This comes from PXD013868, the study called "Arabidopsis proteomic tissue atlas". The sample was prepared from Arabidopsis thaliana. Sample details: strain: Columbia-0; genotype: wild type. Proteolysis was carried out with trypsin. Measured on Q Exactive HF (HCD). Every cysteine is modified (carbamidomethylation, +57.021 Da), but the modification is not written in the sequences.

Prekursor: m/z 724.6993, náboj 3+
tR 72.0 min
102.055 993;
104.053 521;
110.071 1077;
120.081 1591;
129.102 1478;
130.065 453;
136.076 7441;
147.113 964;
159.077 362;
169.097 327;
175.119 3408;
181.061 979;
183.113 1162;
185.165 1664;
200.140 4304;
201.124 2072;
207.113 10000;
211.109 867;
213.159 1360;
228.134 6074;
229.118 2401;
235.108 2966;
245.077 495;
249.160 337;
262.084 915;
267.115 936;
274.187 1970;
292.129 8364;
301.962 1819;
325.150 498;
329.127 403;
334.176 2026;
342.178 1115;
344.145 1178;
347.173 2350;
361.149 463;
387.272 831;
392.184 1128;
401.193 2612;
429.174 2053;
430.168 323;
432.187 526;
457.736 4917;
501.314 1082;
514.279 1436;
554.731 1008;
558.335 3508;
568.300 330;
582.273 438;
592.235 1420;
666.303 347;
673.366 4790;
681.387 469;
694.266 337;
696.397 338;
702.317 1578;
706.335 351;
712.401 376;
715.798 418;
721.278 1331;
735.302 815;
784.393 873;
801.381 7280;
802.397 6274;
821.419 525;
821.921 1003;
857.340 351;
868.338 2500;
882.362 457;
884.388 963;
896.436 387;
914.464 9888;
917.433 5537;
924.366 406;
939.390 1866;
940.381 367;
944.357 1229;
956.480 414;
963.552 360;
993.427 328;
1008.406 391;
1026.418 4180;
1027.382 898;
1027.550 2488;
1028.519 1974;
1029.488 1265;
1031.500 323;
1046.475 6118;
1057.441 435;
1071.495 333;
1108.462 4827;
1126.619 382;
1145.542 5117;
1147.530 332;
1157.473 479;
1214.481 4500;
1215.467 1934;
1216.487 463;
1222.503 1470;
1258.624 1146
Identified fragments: y1 +K (147.113); y7 (801.381); y7 2+ (401.193); y8 +L (914.464); y8 2+ (457.736); y9 +L (1027.550); y9 2+ (514.279); y10 +V (1126.619); b2 +NL (228.134); b9 (1046.475); b10 +V (1145.542); b11 +L (1258.624); y1-H2O (129.102); y3-NH3 (392.184); b2-NH3 (211.109); a2 (200.140); imm M (104.053); imm F (120.081); imm Y (136.076)
Top hit: NLGNM(ox)LWNSVLLSYAADFK, 90%
Mods: oxidation on M5; Calculated mass: 2171.0721 Da; Error: +1.8 ppm; Share of listed intensity explained: 35%; Cleavages seen: 6 of 18; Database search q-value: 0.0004; Neutral mass: 2171.076 Da